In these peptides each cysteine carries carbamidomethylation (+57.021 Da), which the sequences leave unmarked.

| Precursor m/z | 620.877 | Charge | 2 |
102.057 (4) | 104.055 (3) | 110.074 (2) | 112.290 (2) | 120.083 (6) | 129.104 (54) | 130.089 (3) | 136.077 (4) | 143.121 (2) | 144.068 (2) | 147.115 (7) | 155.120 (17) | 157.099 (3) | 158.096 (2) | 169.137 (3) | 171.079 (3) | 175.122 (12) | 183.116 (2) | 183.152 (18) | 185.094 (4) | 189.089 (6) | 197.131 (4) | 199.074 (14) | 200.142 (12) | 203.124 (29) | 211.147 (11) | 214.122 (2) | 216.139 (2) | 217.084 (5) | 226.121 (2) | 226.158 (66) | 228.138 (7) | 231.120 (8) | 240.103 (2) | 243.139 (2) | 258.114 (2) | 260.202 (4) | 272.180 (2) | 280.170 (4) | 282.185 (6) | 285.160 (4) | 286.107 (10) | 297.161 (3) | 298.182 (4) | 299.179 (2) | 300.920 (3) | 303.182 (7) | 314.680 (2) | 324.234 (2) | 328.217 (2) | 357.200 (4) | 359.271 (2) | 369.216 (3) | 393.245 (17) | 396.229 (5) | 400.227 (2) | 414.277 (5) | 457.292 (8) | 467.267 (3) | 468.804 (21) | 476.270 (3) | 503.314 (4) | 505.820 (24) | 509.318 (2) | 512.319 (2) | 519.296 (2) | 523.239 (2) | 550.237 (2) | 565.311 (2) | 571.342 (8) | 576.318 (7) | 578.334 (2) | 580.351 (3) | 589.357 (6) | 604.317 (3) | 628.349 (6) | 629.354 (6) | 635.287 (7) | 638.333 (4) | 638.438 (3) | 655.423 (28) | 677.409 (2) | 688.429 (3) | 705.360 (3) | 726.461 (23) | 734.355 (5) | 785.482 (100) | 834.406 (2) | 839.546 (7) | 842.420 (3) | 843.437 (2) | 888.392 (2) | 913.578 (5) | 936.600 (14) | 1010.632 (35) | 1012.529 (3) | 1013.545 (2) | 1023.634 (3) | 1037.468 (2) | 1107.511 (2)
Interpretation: VMPKPVIAMVR
Estimated confidence: 99%
Also possible: nothing close
Modified residues: none | Molecular formula: C56H101N15O12S2 | Matched intensity: 33% | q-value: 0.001 | Species: Brochothrix thermosphacta | Observed mass: 1239.739 Da
Fragment annotation:
immonium M 104.055
y1-NH3+ 158.096
y1+ 175.122
a2+ 203.124
b2+ 231.120
internal MPK 357.200
y7++ 393.245
y8++ 457.292
y4+ 476.270
y9++ 505.820
y10++ 571.342
y5+ 589.357
y6+ 688.429
y7+ 785.482
y8+ 913.578
y9+ 1010.632
Looks chimeric with: DTSPIAPQAVIK (2+, m/z 620.36): y1+ 147.115, b2+ 217.084, y2+ 260.202, y3+ 359.271, y6+ 655.423, y7+ 726.461, y8+ 839.546, y9+ 936.600, y10+ 1023.634

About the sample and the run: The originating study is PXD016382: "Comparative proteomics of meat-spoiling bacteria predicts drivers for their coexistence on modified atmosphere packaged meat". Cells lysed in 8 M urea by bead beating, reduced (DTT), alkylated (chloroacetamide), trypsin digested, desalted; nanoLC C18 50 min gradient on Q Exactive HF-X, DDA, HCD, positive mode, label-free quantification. Conditions of this sample: material: bacterial cells; medium: meat simulation medium; time: exponential growth phase. The sample was digested using trypsin. Fragmentation: HCD; instrument: Q Exactive HF-X.